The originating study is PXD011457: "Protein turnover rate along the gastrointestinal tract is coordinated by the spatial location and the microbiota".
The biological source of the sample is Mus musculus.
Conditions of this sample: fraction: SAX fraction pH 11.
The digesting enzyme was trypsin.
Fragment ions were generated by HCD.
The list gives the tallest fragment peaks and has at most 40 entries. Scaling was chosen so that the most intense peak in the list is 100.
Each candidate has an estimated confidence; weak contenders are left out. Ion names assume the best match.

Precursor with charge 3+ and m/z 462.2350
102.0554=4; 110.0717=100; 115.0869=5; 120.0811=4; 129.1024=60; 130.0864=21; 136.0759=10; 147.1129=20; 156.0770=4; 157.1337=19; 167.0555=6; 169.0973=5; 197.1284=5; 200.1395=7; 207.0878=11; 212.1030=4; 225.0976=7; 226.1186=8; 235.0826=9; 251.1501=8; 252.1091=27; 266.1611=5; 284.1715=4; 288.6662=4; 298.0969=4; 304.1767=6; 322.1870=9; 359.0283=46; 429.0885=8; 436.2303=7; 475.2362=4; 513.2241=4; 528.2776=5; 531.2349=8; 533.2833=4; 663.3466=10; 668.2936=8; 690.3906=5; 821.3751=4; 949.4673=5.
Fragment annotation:
| m/z | ion |
|---|---|
| 110.0717 | immonium H |
| 129.1024 | y1-H2O |
| 130.0864 | y1-NH3 |
| 147.1129 | y1 |
| 157.1337 | a2 |
| 169.0973 | internal-PA |
| 207.0878 | internal-SH-H2O |
| 212.1030 | internal-NP |
| 225.0976 | internal-SH |
| 251.1501 | internal-LH |
| 252.1091 | internal-HN |
| 266.1611 | y2-H2O |
| 284.1715 | y2 |
| 298.0969 | internal-HC[Carbamidomethyl] |
| 304.1767 | b3-H2O |
| 322.1870 | b3 |
| 436.2303 | b4 |
| 475.2362 | y8++ |
| 513.2241 | y4-H2O |
| 531.2349 | y4 |
| 533.2833 | b5 |
| 668.2936 | y5 |
| 949.4673 | y8 |
Peptide: ALHNPALHC[Carbamidomethyl]SHK
Probability: 99%
Modified residues: carbamidomethylation on C9; Theoretical neutral mass: 1383.6830 Da; Precursor error: +0.1 ppm; Explained intensity: 71%; Cleavages seen: 7 of 11; Organism: Mus musculus